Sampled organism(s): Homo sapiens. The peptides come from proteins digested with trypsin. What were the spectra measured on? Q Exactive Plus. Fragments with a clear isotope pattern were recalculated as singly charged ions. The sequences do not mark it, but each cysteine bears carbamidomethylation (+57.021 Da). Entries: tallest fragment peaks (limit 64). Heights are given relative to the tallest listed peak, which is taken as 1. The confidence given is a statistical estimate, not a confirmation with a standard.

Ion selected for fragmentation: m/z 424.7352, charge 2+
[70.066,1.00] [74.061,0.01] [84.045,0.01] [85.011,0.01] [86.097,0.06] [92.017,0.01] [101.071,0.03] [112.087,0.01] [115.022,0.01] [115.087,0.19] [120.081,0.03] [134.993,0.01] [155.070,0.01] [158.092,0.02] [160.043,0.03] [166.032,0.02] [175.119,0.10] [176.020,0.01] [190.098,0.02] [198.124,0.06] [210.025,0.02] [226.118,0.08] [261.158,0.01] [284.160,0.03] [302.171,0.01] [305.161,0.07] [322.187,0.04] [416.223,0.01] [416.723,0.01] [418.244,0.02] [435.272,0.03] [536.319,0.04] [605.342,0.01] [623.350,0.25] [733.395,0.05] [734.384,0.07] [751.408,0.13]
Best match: PQSTLFR
Certainty: 0.99
Molecular formula: C38H61N11O11; Error: +0.8 ppm; Bond coverage: 6 of 6; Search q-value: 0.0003; Protein match: Serpin B7 (SERPINB7, O75635); Location: 350-356; Measured neutral mass: 847.456 Da
Peak identities: 175.119 = y1 +R, 322.187 = y2 +F, 435.272 = y3 +L, 536.319 = y4 +T, 623.350 = y5 +S, 751.408 = y6 +Q, 226.118 = b2 +PQ, 158.092 = y1-NH3, 305.161 = y2-NH3, 418.244 = y3-NH3, 605.342 = y5-H2O, 733.395 = y6-H2O, 734.384 = y6-NH3, 198.124 = a2, 416.223 = precursor-NH3(2+), 261.158 = LF internal, 284.160 = STL-H2O internal, 302.171 = STL internal, 70.066 = imm. P, 74.061 = imm. T, 84.045 = imm. Q-NH3, 86.097 = imm. L/I, 101.071 = imm. Q, 112.087 = imm. R-NH3, 120.081 = imm. F, 416.723 = precursor-NH3(2+) 13C